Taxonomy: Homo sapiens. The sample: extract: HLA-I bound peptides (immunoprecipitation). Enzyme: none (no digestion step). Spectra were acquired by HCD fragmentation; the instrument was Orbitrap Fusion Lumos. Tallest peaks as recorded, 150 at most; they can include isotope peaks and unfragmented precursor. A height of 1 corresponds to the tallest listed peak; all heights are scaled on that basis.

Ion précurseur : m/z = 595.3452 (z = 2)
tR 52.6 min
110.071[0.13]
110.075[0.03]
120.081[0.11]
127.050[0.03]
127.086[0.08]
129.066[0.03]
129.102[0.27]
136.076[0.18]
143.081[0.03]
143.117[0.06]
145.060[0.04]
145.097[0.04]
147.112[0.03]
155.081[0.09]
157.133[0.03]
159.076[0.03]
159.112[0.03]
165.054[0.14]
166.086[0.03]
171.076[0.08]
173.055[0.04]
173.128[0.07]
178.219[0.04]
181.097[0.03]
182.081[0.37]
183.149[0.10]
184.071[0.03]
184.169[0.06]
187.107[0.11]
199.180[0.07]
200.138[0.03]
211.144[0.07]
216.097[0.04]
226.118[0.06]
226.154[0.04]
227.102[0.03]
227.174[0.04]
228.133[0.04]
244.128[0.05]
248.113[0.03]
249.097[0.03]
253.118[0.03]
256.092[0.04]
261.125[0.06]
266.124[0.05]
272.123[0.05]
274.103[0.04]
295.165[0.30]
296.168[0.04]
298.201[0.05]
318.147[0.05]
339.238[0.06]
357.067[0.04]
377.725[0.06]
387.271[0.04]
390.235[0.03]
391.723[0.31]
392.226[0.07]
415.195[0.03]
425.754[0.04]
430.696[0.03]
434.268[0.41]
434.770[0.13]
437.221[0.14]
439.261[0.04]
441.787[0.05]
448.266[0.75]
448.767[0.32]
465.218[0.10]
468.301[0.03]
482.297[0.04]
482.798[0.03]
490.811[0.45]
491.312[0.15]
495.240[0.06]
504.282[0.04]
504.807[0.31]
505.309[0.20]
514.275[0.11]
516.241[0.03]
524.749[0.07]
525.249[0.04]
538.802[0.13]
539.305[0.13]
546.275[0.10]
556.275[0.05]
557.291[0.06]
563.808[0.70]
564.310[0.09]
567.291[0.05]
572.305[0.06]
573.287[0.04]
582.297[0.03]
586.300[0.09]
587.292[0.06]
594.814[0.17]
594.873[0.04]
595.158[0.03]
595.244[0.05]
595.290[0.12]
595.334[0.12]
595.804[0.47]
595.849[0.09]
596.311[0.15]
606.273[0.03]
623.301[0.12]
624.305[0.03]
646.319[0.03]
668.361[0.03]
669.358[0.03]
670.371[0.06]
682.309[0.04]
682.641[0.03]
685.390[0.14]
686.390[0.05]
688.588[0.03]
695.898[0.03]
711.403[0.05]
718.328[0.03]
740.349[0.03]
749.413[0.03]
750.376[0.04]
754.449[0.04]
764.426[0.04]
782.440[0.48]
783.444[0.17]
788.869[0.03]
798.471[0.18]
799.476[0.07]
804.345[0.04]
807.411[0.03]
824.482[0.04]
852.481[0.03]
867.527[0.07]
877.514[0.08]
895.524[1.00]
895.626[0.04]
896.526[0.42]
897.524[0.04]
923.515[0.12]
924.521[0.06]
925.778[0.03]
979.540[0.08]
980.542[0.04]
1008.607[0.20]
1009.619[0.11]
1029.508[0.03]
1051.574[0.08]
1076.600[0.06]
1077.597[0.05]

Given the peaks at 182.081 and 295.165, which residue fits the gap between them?
The peaks are 113.084 apart, matching leucine or isoleucine (L/I) with residue mass 113.084.

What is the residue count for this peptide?
It contains 10 residues.

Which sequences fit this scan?
LPKKEDALLY
Probability correct: 0.99

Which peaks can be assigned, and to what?
136.076 is imm(Y); 182.081 is y1; 183.149 is a2; 199.180 is LL-CO internal; 211.144 is b2; 226.154 is PK internal; 227.174 is LL internal; 295.165 is y2; 296.168 is y2 13C; 339.238 is b3; 390.235 is y3-H2O; 391.723 is b7²⁺; 392.226 is b7²⁺ 13C; 439.261 is b8-H2O²⁺; 448.266 is b8²⁺; 448.767 is b8²⁺ 13C; 504.807 is b9²⁺; 505.309 is b9²⁺ 13C; 538.802 is y9²⁺; 539.305 is y9²⁺ 13C; 669.358 is PKKEDA internal; 711.403 is b6; 754.449 is a7; 764.426 is b7-H2O; 782.440 is b7; 783.444 is b7 13C; 867.527 is a8; 877.514 is b8-H2O; 895.524 is b8; 896.526 is b8 13C; 897.524 is b8 13C2; 979.540 is y8; 980.542 is y8 13C; 1008.607 is b9; 1009.619 is b9 13C; 1076.600 is y9; 1077.597 is y9 13C

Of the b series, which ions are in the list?
b2, b3, b6, b7, b8 and b9.

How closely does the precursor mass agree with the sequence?
m/z calculated: 595.3450. Resulting error: +0.4 ppm.

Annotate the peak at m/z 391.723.
Ion: b7²⁺. m/z: 391.723. Corresponds to the first 7 residues (LPKKEDA), charge 2+.

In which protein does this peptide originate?
Emerin (EMD, P50402), residues 76 to 85.